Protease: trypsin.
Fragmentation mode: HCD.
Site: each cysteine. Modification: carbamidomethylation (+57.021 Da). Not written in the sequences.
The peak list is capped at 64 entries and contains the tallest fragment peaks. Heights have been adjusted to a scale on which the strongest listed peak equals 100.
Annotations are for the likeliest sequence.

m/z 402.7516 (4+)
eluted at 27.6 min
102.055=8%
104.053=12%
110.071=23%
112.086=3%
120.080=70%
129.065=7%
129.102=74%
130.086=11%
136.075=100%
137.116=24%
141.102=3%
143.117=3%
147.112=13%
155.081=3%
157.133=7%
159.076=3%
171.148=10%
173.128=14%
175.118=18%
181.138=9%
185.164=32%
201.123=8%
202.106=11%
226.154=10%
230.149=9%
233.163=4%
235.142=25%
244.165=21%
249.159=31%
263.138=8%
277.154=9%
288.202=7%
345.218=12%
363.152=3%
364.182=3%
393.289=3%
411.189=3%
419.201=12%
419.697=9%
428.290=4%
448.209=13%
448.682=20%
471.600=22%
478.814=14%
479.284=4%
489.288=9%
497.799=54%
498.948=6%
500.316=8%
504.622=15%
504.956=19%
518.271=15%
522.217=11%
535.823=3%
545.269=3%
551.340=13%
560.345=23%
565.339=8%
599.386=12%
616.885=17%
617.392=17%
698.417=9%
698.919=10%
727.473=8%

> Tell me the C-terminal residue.
Lysine, written K.

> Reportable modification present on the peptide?
No reportable modification.

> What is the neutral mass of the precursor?
Computed: 1606.977 Da. Method: (m/z − 1.00728) × 4.

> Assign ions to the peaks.
- y1+ +K, 147.11
- y2+ +P, 244.17
- y5+ +GKA, 500.32
- y6+ +V, 599.39
- y7+ +K, 727.47
- y8++ +K, 428.29
- y9++ +T, 478.81
- y10++ +Y, 560.35
- y11++ +L, 616.89
- y12++ +Y, 698.42
- y1-H2O+, 129.10
- y1-NH3+, 130.09
- y2-H2O+, 226.15
- y10-H2O++, 551.34
- a2+, 185.16
- imm(Y), 136.08
- y11++ iso1, 617.39
- y12++ iso1, 698.92

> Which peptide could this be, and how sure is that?
IVYLYTKKVGKAPK (confident)

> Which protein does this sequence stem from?
Large ribosomal subunit protein eL34 (RPL34, P49207), residues 30 to 43.

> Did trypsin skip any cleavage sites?
3; cleavage was missed after K7, K8 and K11.

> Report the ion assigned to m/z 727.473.
You are looking at y7+ at m/z 727.473, which corresponds to the last 7 residues (KVGKAPK), charge 1+.

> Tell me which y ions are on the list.
y1, y2, y5, y6, y7, y8, y9, y10, y11 and y12.